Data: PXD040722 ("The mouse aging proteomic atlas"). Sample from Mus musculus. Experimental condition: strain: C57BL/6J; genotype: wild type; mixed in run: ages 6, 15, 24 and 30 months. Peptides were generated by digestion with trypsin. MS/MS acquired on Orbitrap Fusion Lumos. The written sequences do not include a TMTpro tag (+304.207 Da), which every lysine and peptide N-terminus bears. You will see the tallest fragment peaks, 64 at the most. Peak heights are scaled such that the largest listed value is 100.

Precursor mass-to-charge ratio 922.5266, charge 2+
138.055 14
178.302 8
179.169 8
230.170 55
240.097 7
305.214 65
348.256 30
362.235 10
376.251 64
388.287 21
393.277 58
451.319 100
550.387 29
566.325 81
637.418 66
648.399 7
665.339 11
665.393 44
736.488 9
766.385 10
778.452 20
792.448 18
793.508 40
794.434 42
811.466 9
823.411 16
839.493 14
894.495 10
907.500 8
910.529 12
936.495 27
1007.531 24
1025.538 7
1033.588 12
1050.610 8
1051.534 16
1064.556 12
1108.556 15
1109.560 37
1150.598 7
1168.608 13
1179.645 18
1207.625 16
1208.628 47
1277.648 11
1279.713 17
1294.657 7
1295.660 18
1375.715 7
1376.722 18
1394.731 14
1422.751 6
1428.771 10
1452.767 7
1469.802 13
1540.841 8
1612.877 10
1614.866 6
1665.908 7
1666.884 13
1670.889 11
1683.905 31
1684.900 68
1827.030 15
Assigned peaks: 451.319 y1, 566.325 b2, 637.418 y3, 305.214 cleaved tag, 376.251 b1, 665.393 b3, 794.434 b4, 793.508 y5, 348.256 a1, 550.387 y2, 1179.645 y8, 1051.534 b6, 1207.625 b8, 1108.556 b7, 1033.588 y7-NH3, 736.488 y4, 1050.610 y7, 1294.657 b9, 1375.715 b10-H2O
Best hit: AW[Trp->Kynurenin]VEQEGVSVK
Certainty: 90%
Lower-ranked matches: none
PTMs: oxidation to kynurenine on W2; Formula: C70[13C]14H136N16[15N]4O25; Theoretical neutral mass: 1843.0337 Da; Bond coverage: 9 of 10; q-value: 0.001; Protein match: Annexin A8 (Anxa8, O35640); Position in protein: 6-16; Order not shown by the fragments: Q5-E6